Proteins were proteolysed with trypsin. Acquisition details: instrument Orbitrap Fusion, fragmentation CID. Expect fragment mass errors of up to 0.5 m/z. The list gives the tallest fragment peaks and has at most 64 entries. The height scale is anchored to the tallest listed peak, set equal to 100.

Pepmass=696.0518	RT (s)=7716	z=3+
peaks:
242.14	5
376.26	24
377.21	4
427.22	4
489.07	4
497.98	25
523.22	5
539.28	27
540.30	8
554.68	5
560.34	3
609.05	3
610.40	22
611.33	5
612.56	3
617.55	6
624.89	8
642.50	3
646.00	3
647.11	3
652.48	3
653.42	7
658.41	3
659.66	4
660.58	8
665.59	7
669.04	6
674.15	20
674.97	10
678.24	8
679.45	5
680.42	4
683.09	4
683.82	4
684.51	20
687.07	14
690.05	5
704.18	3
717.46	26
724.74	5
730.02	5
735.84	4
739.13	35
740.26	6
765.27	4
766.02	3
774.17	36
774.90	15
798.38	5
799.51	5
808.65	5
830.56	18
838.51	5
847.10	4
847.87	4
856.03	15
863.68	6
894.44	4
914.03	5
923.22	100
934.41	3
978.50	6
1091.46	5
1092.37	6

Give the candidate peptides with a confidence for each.
1. LQGQLLSIEHEVEAYK[TMT6plex] | very high, 99%

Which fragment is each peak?
b2+ 242.14; y1+ 376.26; y1+ iso1 377.21; b4+ 427.22; y2+ 539.28; b10++ 560.34; y3+ 610.40; y3+ iso1 611.33; b11++ 624.89; b6+ 653.42; y9++ or b12++ 674.15; y10++ 717.46; b13++ 739.13; y11++ 774.17; b14++ 774.90; y12++ 830.56; y5+ 838.51; b15++ 856.03; y13++ 894.44; y14++ 923.22

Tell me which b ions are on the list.
b2, b4, b6, b10, b11, b13, b14 and b15.

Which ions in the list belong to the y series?
y1, y2, y3, y5, y10, y11, y12, y13 and y14.

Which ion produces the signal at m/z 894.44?
m/z 894.44 is y13++: the last 13 residues (QLLSIEHEVEAYK), charge 2+.